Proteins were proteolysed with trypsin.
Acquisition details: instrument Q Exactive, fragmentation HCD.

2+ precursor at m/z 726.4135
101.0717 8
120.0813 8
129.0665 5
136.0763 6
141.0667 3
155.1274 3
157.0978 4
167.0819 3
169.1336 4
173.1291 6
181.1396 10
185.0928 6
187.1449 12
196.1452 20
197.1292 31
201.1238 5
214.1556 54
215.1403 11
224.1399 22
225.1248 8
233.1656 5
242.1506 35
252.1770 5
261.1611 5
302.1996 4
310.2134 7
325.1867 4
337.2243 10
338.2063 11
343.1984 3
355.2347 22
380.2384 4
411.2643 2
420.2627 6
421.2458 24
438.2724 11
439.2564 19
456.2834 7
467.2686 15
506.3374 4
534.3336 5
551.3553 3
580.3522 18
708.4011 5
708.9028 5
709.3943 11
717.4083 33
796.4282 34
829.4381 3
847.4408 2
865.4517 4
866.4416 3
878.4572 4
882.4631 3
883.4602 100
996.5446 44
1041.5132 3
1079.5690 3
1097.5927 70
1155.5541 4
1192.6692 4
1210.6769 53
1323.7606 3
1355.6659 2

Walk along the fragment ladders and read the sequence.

Neutral mass 1450.812 Da (precursor m/z 726.4135, 2+).

y ions read from the C-terminal end; the starting point is water plus a proton (19.018):
y1 181.1396: +162.1218 = R(+6.02)
y2 252.1770: +71.0374 = A
y3 380.2384: +128.0614 = Q
y4 467.2686: +87.0302 = S
y5 580.3522: +113.0836 = L/I
y6 709.3943: +129.0421 = E
y7 796.4282: +87.0339 = S
y8 883.4602: +87.0320 = S
y9 996.5446: +113.0844 = L/I
y10 1097.5927: +101.0481 = T
y11 1210.6769: +113.0842 = L/I
y12 1323.7606: +113.0837 = L/I
Going from the last y ion to the whole peptide (MH+): 128.06 = Q

b ions in order from the N-terminus, measured from a proton (1.007):
b2 242.1506: +241.1433 = a gap that may be L/I + Q (this step gives no order)
b3 355.2347: +113.0841 = L/I
b4 456.2834: +101.0487 = T

It matches QLLTLSSELSQAR[Label:13C(6)], which is 1450.809 Da by calculation. These steps cannot tell L from I.

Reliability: firm
Peak assignments: 101.0717 a1, 173.1291 int LS-CO, 181.1396 y1, 187.1449 int LT-CO, 197.1292 int LT-H2O, 201.1238 int LS, 214.1556 a2, 215.1403 int LT, 224.1399 b2-H2O, 225.1248 b2-NH3, 242.1506 b2, 252.1770 y2, 337.2243 b3-H2O, 338.2063 b3-NH3, 355.2347 b3, 380.2384 y3, 438.2724 b4-H2O, 439.2564 b4-NH3, 456.2834 b4, 467.2686 y4, 551.3553 b5-H2O, 580.3522 y5, 709.3943 y6, 717.4083 precursor-H2O^2, 796.4282 y7, 865.4517 y8-H2O, 866.4416 y8-NH3, 883.4602 y8, 996.5446 y9, 1097.5927 y10, 1192.6692 y11-H2O, 1210.6769 y11, 1323.7606 y12